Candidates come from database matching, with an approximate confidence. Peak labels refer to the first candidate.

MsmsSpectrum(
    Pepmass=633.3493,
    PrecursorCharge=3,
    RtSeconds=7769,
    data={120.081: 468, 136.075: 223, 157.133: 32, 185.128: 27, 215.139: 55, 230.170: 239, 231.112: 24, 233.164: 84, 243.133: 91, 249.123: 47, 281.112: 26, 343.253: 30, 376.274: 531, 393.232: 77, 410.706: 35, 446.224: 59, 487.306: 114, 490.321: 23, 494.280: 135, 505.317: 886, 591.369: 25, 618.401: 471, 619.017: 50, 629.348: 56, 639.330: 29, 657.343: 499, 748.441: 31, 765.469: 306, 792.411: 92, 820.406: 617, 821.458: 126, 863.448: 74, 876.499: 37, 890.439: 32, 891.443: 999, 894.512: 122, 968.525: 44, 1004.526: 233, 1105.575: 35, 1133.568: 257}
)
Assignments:
m/z 120.081: immonium F
m/z 136.075: immonium Y
m/z 157.133: int(AL-CO)
m/z 185.128: int(AL)
m/z 215.139: int(LE-CO)
m/z 230.170: intact tag
m/z 243.133: int(LE)
m/z 376.274: y1
m/z 393.232: b1
m/z 487.306: y2-H2O
m/z 494.280: b2
m/z 505.317: y2
m/z 618.401: y3
m/z 629.348: a3
m/z 639.330: b3-H2O
m/z 657.343: b3
m/z 748.441: y4-NH3
m/z 765.469: y4
m/z 792.411: a4
m/z 820.406: b4
m/z 863.448: a5
m/z 876.499: y5-H2O
m/z 891.443: b5
m/z 894.512: y5
m/z 1004.526: b6
m/z 1105.575: a7
m/z 1133.568: b7
Best candidate: [TMT6plex]-YTYYALEFLEK[TMT6plex] (99%)
Calculated mass: 1897.0279 Da
Matched intensity: 92%
Bonds covered: 10 of 10
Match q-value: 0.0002
Precursor neutral mass: 1897.026 Da
Residues whose order the peaks leave open: none

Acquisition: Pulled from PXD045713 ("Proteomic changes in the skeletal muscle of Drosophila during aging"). Sample species: Drosophila melanogaster. The sample: run type: fraction series; strain: w1118; material: thorax (skeletal muscle), male; mixed conditions: age 1 week and 8 weeks; fraction: 2. Digestion: trypsin. Acquired on Orbitrap Fusion with HCD.